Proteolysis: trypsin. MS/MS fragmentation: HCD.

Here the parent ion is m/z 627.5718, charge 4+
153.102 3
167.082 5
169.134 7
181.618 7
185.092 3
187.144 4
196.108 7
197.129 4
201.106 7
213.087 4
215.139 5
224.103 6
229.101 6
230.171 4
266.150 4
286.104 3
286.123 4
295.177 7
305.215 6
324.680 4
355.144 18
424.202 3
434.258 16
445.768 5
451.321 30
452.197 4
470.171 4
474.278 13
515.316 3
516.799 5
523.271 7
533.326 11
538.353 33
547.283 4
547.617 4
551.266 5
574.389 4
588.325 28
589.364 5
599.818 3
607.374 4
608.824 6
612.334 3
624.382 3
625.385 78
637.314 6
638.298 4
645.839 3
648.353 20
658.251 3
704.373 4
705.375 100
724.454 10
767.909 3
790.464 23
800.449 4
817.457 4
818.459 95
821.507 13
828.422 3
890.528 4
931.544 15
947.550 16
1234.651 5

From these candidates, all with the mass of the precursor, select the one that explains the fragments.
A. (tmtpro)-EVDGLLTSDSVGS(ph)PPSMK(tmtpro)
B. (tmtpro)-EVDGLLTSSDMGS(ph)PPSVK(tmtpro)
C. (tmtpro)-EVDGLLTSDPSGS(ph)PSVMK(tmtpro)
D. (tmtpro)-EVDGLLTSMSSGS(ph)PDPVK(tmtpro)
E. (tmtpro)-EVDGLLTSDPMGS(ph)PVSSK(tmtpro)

The answer is (tmtpro)-EVDGLLTSDPMGS(ph)PVSSK(tmtpro), option E. b and y ions that find a matching peak: 9 for A, 7 for B, 9 for C, 7 for D and 14 for E.

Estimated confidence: very strong, 99%
Peak labels:
mz,ion
169.134,internal PV-CO
185.092,internal DP-CO
187.144,internal LT-CO
197.129,internal PV
201.106,internal PM-CO
213.087,internal DP
215.139,internal LT
229.101,internal PM
286.123,internal PMG
305.215,cleaved tag
434.258,b1
445.768,y6-H3PO4++
451.321,y1
474.278,y7-H3PO4++
515.316,b2-H2O
523.271,y7++
533.326,b2
538.353,y2
588.325,y9-H3PO4++
607.374,y3-H2O
625.385,y3
637.314,y9++
645.839,y10-H3PO4++
648.353,b3
705.375,b4
724.454,y4
790.464,a5
800.449,b5-H2O
818.459,b5
821.507,y5
890.528,y6-H3PO4
931.544,b6
947.550,y7-H3PO4
1234.651,b9